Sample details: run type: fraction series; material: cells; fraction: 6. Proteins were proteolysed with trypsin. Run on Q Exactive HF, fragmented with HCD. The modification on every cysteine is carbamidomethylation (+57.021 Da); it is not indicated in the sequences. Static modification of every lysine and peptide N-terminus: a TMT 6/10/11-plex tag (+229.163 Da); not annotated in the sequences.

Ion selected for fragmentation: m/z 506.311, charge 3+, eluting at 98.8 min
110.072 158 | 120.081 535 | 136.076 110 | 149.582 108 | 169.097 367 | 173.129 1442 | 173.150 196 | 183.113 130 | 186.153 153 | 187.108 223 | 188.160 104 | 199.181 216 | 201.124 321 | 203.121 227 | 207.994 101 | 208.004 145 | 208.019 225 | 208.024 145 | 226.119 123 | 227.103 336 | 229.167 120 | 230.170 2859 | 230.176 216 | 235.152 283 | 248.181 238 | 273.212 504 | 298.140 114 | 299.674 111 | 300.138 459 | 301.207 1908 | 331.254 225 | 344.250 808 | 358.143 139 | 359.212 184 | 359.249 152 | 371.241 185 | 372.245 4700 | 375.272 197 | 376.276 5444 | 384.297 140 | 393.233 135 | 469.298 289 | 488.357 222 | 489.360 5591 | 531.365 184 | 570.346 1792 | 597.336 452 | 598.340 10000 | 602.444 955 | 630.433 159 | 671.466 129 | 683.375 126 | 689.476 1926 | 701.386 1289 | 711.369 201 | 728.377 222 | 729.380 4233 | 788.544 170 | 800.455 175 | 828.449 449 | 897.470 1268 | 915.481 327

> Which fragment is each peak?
[(598.340, "b4"), (489.360, "y2"), (376.276, "y1"), (372.245, "b2"), (729.380, "b5"), (230.170, "whole tag"), (689.476, "y4"), (301.207, "b1"), (570.346, "a4"), (173.129, "int(SL-CO)"), (701.386, "a5"), (897.470, "b7-H2O"), (602.444, "y3"), (344.250, "a2"), (273.212, "a1"), (828.449, "b6"), (169.097, "int(AP)"), (227.103, "int(PE)"), (915.481, "b7"), (201.124, "int(SL)"), (469.298, "b3"), (187.108, "int(VS)"), (711.369, "b5-H2O"), (800.455, "a6"), (788.544, "y5"), (359.249, "y1-NH3"), (358.143, "int(PEM)"), (183.113, "int(SL-H2O)"), (671.466, "y4-H2O"), (298.140, "int(APE)")]

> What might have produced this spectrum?
AAPEMVSLLK
Conf.: 99%
Not ruled out: none close

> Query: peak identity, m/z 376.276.
The ion at m/z 376.276 is y1, corresponding to the last residue (K), charge 1+.

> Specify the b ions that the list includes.
b1, b2, b3, b4, b5, b6 and b7.

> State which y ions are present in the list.
y1, y2, y3, y4 and y5.

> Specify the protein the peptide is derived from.
Glutaryl-CoA dehydrogenase, mitochondrial (GCDH, Q92947), residues 362 to 371.